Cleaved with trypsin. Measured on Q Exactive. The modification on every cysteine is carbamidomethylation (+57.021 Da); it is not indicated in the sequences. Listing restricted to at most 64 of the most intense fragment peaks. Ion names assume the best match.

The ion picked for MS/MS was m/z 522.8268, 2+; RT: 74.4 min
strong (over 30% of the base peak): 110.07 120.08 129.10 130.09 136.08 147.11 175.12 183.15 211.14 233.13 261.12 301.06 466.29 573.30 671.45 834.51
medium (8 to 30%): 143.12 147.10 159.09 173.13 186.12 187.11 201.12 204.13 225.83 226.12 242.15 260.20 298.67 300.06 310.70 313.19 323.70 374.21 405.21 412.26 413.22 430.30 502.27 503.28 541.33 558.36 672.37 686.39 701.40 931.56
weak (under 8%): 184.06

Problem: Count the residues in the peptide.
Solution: Residue count: 9.

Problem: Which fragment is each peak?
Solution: {"y1 +K": 147.11, "y2 +I": 260.20, "y4 +AV": 430.30, "y5 +Q": 558.36, "y6 +L": 671.45, "y7 +Y": 834.51, "y8 +P": 931.56, "y8++": 466.29, "b2 +LP": 211.14, "b3 +Y": 374.21, "b6 +LQA": 686.39, "y1-H2O": 129.10, "y1-NH3": 130.09, "y5-NH3": 541.33, "a2": 183.15, "internal PY-CO": 233.13, "internal LQ": 242.15, "internal PY": 261.12, "internal LQA": 313.19, "internal YLQ": 405.21, "internal LQAV": 412.26, "internal PYLQ": 502.27, "internal PYLQA": 573.30, "immonium Y": 136.08}

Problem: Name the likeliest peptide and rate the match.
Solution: {"LPYLQAVIK": 0.99}

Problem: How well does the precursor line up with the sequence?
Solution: The error is +1.1 ppm relative to the theoretical m/z of 522.8262.